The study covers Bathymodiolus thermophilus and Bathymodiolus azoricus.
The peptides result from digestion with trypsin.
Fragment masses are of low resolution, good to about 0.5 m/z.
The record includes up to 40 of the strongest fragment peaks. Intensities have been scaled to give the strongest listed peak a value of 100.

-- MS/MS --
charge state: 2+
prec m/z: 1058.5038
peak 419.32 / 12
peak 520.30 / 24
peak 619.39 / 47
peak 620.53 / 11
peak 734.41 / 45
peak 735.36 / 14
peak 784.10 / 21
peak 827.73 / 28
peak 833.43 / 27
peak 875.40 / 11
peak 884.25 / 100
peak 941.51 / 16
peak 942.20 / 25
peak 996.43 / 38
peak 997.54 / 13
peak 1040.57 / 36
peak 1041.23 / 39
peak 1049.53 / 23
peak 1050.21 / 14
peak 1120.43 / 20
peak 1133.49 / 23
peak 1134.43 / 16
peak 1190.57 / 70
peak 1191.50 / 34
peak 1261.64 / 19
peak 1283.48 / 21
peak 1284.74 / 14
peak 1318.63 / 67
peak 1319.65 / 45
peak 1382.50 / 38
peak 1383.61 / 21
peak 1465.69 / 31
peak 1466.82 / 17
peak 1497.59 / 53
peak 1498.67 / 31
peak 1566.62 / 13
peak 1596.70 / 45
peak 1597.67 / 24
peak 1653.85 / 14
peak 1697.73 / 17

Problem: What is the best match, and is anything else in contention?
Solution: SFDLSTFGAGHYVDVTGQSK (near certain, 99%)

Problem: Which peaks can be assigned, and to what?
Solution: 419.32 y4, 520.30 y5 +T, 619.39 y6 +V, 734.41 y7 +D, 833.43 y8 +V, 996.43 y9 +Y, 1133.49 y10 +H, 1190.57 y11 +G, 1261.64 y12 +A, 1318.63 y13 +G, 1465.69 y14 +F, 1566.62 y15 +T, 784.10 y15^2+, 1653.85 y16 +S, 827.73 y16^2+, 884.25 y17^2+ +L, 941.51 y18^2+ +D, 1120.43 b11, 1283.48 b12 +Y, 1382.50 b13 +V, 1497.59 b14 +D, 1596.70 b15 +V, 1697.73 b16 +T, 1049.53 precursor-18^2+, 620.53 y6 13C, 735.36 y7 13C, 997.54 y9 13C, 1134.43 y10 13C, 1191.50 y11 13C, 1319.65 y13 13C, 1383.61 b13 13C, 1466.82 y14 13C, 1498.67 b14 13C, 1597.67 b15 13C

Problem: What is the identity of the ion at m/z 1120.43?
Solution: At m/z 1120.43 the ion is b11, which denotes the first 11 residues (SFDLSTFGAGH), charge 1+.

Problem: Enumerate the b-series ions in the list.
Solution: b11, b12, b13, b14, b15 and b16.

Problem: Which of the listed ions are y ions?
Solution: y4, y5, y6, y7, y8, y9, y10, y11, y12, y13, y14, y15, y16, y17 and y18.